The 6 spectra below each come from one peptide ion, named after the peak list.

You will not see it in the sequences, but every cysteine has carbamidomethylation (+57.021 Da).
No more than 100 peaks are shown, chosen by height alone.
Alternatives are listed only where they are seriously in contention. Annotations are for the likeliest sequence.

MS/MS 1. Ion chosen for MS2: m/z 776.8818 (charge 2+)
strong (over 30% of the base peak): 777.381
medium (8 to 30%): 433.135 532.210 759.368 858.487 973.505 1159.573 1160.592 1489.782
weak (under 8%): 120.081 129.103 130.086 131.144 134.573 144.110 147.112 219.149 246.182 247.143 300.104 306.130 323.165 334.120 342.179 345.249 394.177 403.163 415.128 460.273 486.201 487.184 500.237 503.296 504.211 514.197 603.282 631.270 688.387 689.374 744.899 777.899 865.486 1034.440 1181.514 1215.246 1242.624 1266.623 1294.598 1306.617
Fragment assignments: 120.081 is F immonium, 219.149 is a2+, 247.143 is b2+, 394.177 is b3+, 503.296 is y4+, 858.487 is y8+, 973.505 is y9+, 1159.573 is y10+, 1242.624 is y11-CH4SO+, 1306.617 is y11+
Assignment: FVM(+15.99)WDLGGQQSLR
Conf.: strong
Alternatives: none
Mass error: -0.9 ppm | Explained intensity: 21% | Neutral mass: 1551.749 Da

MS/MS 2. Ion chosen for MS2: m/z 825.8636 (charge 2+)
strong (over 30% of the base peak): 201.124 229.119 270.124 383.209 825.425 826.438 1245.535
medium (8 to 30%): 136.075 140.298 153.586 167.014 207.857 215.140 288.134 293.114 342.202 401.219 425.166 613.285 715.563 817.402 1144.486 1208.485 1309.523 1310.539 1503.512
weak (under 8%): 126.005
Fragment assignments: 136.075 is Y immonium, 201.124 is a2+, 215.140 is internal IT, 229.119 is b2+, 342.202 is b3+, 613.285 is y5+, 1144.486 is y10-CH4SO+, 1208.485 is y10+, 1245.535 is y11-CH4SO+, 1309.523 is y11+
Assignment: DIITGDEM(+15.99)FSDTYK
Conf.: strong
Alternatives: none
Mass error: -0.3 ppm | Explained intensity: 46% | Neutral mass: 1649.713 Da

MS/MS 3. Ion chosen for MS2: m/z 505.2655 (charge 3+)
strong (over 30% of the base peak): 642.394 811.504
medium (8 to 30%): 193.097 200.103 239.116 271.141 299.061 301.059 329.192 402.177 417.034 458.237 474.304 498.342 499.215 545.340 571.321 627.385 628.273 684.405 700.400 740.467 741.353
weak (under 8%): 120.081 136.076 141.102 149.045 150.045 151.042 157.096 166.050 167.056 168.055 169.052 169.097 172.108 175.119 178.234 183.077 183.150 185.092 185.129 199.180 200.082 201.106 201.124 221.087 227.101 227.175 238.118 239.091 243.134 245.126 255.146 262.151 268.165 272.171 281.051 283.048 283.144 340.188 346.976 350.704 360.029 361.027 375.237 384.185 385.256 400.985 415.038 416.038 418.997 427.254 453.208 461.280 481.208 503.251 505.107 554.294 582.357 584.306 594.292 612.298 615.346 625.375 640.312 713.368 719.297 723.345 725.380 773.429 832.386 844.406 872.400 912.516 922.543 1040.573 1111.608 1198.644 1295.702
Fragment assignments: 136.076 is Y immonium, 175.119 is y1+, 239.116 is b2+, 245.126 is y2-NH3+, 262.151 is y2+, 268.165 is internal PAV, 340.188 is internal PEL, 375.237 is y3+, 402.177 is b3+, 474.304 is y4+, 503.251 is internal YPEL, 545.340 is y5+, 628.273 is b5+, 642.394 is y6+, 723.345 is b6-H2O+, 741.353 is b6+, 773.429 is y7+, 844.406 is a7+, 872.400 is b7+
Assignment: THYPELMPAVLSR
Conf.: very strong
Alternatives: none
Mass error: -0.8 ppm | Explained intensity: 35% | Neutral mass: 1512.775 Da

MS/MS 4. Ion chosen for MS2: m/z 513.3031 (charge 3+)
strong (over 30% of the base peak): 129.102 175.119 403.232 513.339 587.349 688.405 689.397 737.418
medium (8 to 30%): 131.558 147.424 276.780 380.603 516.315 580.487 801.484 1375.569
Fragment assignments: 175.119 is y1+, 403.232 is y3+, 516.315 is y4+, 587.349 is y5+, 688.405 is y6+, 737.418 is b7+, 801.484 is y7+
Assignment: AKPLPTEITALLDR
Conf.: strong
Alternatives: none
Mass error: -0.0 ppm | Explained intensity: 58% | Neutral mass: 1536.887 Da

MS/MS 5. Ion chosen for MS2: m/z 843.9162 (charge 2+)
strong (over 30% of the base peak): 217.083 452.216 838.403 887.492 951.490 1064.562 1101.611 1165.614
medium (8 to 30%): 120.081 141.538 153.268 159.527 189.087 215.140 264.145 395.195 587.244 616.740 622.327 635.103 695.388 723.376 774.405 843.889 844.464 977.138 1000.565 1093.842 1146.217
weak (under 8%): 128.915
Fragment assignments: 120.081 is F immonium, 189.087 is a2+, 215.140 is internal TI, 217.083 is b2+, 395.195 is y3+, 452.216 is y4+, 622.327 is y6+, 723.376 is y7+, 774.405 is y8-CH4SO+, 838.403 is y8+, 887.492 is y9-CH4SO+, 951.490 is y9+, 1000.565 is y10-CH4SO+, 1064.562 is y10+, 1101.611 is y11-CH4SO+, 1165.614 is y11+
Assignment: SEGTFTIIDTGIGM(+15.99)TK
Conf.: very strong
Alternatives: none
Mass error: -0.2 ppm | Explained intensity: 75% | Neutral mass: 1685.818 Da

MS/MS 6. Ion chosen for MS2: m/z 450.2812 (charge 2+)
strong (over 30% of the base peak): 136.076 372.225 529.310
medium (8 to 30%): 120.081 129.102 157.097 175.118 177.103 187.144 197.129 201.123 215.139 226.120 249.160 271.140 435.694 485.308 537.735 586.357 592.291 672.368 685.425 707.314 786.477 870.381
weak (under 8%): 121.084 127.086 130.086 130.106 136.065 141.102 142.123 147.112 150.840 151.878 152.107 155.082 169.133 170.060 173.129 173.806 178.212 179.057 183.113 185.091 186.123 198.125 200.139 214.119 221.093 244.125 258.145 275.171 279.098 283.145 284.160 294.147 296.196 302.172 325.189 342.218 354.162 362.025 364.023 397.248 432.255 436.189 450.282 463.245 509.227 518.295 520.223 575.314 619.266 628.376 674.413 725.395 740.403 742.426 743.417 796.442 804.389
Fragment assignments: 129.102 is y1-H2O+, 130.086 is y1-NH3+, 130.106 is y1-H2O+ M+1, 147.112 is y1+, 187.144 is a2+, 197.129 is b2-H2O+, 215.139 is b2+, 258.145 is y2-NH3+, 275.171 is y2+, 284.160 is internal TVT-H2O, 296.196 is b3-H2O+, 302.172 is internal TVT, 372.225 is y3+, 397.248 is b4-H2O+, 450.282 is parent++, 485.308 is y4+, 586.357 is y5+, 685.425 is y6+, 786.477 is y7+
Assignment: LTVTIPQK
Conf.: very strong
Alternatives: none
Mass error: -1.0 ppm | Explained intensity: 38% | Neutral mass: 898.548 Da

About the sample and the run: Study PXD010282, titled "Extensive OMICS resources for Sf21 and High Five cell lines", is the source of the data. Species listed for the study: Spodoptera frugiperda and Trichoplusia ni. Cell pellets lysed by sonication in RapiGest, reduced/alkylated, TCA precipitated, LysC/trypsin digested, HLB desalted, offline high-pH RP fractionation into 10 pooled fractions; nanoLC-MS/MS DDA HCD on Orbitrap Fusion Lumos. Digested with trypsin. Multiply charged fragments may be listed at their singly charged m/z, since the data were charge-deconvoluted.